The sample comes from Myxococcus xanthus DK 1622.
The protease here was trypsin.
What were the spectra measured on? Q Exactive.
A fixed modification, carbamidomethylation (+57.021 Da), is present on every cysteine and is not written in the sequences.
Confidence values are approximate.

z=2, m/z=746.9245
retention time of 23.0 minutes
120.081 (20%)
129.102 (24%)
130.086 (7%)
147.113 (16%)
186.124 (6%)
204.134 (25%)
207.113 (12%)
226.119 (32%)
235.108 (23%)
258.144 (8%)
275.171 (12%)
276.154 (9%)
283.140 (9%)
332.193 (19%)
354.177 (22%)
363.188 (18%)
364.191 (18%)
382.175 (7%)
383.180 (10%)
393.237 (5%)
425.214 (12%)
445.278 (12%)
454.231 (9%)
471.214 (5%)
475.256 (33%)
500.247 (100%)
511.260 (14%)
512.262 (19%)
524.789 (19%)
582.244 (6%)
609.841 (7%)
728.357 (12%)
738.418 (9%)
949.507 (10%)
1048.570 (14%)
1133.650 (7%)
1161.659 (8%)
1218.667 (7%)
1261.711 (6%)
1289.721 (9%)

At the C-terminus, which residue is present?
K = lysine.

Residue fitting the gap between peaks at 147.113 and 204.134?
The residue mass of glycine (G) is 57.021, which matches the gap of 57.021.

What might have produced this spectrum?
#1 HVRPGMTVAVLGAGK, almost certain, 99%

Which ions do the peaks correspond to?
y1 (147.11), y2 (204.13), y3 (275.17), y4 (332.19), y5 (445.28), b3 (393.24), b9 (949.51), b9^2+ (475.26), b10 (1048.57), b10^2+ (524.79), b11 (1161.66), b12 (1218.67), b12^2+ (609.84), b13 (1289.72), y1-H2O (129.10), y1-NH3 (130.09), y2-H2O (186.12), y3-NH3 (258.14), precursor-NH3^2+ (738.42)

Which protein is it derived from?
L-erythro-3,5-diaminohexanoate dehydrogenase N-terminal domain-containing protein (MXAN_4391, Q1D459), residues 180 to 194.

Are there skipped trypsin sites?
No site was missed.